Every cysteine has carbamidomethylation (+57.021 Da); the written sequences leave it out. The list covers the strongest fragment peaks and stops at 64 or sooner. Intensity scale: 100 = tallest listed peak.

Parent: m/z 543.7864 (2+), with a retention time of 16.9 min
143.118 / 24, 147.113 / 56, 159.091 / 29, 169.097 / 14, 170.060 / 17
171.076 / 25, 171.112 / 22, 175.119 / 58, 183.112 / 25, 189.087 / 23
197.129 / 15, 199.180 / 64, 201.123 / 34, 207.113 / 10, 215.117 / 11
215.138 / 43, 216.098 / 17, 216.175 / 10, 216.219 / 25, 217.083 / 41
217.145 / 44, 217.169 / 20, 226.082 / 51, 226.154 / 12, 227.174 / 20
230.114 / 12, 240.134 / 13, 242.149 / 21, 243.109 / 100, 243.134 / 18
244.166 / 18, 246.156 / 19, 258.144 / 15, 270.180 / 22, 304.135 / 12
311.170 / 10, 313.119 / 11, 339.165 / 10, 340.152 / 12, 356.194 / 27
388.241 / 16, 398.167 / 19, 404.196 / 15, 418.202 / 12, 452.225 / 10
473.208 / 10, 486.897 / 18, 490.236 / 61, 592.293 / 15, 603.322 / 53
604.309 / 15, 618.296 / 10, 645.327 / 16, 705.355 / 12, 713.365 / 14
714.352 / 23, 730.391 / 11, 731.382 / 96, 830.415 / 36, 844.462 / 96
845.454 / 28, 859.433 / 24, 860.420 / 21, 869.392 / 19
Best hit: NQLQISNNR (99%)
Monoisotopic mass: 1085.5578 Da
Intensity explained: 36%
Cleavages seen: 5 of 8
From protein: Desmoplakin (DSP, E1BKT9)
Neutral mass: 1085.558 Da
Order not fixed by the main ion series: N1-Q2, S6-N8
Ions assigned: 243.109 (b2) | 844.462 (y7) | 731.382 (y6) | 490.236 (y4) | 175.119 (y1) | 603.322 (y5) | 226.082 (b2-NH3) | 356.194 (b3) | 714.352 (y6-NH3) | 713.365 (y6-H2O) | 215.117 (a2) | 473.208 (y4-NH3) | 339.165 (b3-NH3)

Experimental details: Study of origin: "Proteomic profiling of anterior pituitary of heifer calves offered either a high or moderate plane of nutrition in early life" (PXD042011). Derived from Bos taurus. The study asks how an enhanced plane of nutrition in early life affects the anterior pituitary proteome of heifer calves. Calves were fed a high or moderate plane of nutrition from 3 to 21 weeks of age. Anterior pituitary tissue was then harvested for label-free proteomics. Experimental condition: material: anterior pituitary; time: 21 weeks of age. Proteins were cut into peptides with trypsin. MS/MS on Q Exactive HF, fragmentation by HCD.